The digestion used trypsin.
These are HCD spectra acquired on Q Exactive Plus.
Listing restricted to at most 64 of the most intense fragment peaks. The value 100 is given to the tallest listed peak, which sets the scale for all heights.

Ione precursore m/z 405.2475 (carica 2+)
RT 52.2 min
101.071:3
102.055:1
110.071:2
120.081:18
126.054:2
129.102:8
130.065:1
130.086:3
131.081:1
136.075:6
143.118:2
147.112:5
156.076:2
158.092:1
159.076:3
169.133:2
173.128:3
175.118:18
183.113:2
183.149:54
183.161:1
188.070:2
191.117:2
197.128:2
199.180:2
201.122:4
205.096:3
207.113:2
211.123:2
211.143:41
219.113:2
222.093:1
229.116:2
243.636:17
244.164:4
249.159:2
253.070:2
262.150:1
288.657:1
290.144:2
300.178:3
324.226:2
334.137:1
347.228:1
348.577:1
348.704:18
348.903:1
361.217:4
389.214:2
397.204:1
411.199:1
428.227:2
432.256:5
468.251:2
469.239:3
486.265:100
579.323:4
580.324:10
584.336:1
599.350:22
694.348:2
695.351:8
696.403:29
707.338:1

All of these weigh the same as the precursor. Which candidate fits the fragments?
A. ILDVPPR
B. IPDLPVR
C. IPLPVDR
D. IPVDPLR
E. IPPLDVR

C. Matches (b and y ions) = 3 for A, 6 for B, 11 for C, 6 for D and 7 for E.

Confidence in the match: 99%
Fragment matches:
158.092 → y1-NH3
169.133 → int(PV-CO)
175.118 → y1
183.149 → a2
197.128 → int(PV)
211.143 → b2
243.636 → y4^2
290.144 → y2
300.178 → y5^2
324.226 → b3
348.704 → y6^2
389.214 → y3
468.251 → y4-H2O
469.239 → y4-NH3
486.265 → y4
599.350 → y5
696.403 → y6
Probably mixed in: LDFAVSR (2+), giving b2 229.116, y2 262.150, y3 361.217, y4 432.256, y5 579.323, y6 694.348